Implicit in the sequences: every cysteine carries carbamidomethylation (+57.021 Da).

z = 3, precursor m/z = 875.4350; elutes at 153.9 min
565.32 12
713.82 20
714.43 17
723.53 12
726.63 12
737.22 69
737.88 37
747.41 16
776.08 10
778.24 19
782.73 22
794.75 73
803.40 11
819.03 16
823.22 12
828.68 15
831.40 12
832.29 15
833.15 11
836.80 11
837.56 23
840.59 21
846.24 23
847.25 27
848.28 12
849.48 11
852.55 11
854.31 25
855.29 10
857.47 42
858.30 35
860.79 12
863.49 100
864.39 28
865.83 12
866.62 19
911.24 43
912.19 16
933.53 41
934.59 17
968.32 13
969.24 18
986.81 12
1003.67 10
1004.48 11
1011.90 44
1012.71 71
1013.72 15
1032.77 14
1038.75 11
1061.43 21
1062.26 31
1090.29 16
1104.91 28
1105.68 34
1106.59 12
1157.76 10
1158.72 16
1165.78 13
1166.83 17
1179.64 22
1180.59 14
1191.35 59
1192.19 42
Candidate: ELGDSVSDEKLRDFVWNTLQSGK isolated at M+1
How sure: 0.75
Competing matches: ELGDSVSDEKLR(cit)DFVWNTLQSGK 0.10
Precursor neutral mass: 2623.283 Da (M+1 peak)
Annotation under the best match:
747.41: y7
933.53: y8
1179.64: y10
782.73: y13^2
911.24: y15^2
1011.90: y17^2
737.22: y19^3
1191.35: y21^2
794.75: y21^3
803.40: b8
846.24: b15^2 or y14^2
934.59: y8+i
1180.59: y10+i

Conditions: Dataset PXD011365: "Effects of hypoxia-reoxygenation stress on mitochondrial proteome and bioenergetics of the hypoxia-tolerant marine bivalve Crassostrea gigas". The biological source of the sample is Magallana gigas. For digestion, trypsin was used. Fragmentation | CID. Fragment masses are of low resolution, good to about 0.5 m/z.